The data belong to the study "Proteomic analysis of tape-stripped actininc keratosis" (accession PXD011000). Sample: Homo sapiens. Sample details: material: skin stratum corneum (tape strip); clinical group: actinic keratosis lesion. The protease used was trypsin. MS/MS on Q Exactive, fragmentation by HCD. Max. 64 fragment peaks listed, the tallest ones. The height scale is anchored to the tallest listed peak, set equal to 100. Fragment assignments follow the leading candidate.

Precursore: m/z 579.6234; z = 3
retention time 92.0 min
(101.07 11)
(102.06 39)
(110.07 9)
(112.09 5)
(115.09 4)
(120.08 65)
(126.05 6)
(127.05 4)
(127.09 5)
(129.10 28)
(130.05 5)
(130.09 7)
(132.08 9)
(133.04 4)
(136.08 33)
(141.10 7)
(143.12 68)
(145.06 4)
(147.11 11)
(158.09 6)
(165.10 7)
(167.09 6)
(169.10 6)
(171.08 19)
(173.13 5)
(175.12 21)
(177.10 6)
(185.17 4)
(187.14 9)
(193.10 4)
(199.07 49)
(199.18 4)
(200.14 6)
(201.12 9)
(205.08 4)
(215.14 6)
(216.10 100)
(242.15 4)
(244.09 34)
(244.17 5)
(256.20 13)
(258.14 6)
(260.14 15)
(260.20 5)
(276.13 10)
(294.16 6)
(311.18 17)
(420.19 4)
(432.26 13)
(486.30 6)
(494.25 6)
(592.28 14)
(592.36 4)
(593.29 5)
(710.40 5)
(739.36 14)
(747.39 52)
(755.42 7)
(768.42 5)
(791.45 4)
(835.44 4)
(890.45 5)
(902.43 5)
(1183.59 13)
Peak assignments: y1 175.12, y4 432.26, y5 592.28, y6 739.36, y7 902.43, y10 1183.59, y13++ 747.39, b2 244.09, b8 835.44, y1-NH3 158.09, a2 216.10, int GS-H2O 127.05, int PA-CO 141.10, int GS 145.06, int PA 169.10, int SI-CO 173.13, int SI 201.12, int GSI 258.14, int PGR 311.18, int PGRPAL 592.36, immonium E 102.06, immonium R-NH3 112.09, immonium F 120.08, immonium C(cam) 133.04, immonium Y 136.08
Interpretation: [+57.0215]-GEPGRPALYFC[+57.0215]GSIR - leaning
Measured neutral mass: 1735.848 Da